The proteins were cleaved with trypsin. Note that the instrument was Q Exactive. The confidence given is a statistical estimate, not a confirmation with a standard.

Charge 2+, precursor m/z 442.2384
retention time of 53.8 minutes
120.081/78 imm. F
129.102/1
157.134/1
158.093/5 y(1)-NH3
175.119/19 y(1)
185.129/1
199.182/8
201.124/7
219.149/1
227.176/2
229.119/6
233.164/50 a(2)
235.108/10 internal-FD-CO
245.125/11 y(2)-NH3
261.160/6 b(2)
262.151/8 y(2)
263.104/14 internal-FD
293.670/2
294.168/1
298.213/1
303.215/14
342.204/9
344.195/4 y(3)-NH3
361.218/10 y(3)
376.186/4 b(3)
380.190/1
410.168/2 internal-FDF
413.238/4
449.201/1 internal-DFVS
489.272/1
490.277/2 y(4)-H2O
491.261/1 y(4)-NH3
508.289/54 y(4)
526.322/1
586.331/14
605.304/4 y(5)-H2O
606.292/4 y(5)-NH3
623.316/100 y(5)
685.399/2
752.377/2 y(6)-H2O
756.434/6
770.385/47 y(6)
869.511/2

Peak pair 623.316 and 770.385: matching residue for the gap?
It works out to 147.069, which fits phenylalanine (F) (residue mass 147.068).

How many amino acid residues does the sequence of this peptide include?
It has 7 residues.

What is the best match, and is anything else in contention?
LFDFVSR
Probability: 0.99
Alternatives: none in contention

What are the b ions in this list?
b2 and b3.

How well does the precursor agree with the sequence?
Since the calculated m/z is 442.2373, the error works out to +2.6 ppm.

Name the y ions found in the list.
y1, y2, y3, y4, y5 and y6.

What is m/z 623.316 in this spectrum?
The annotation at m/z 623.316 is y(5), which stands for the last 5 residues (DFVSR), charge 1+.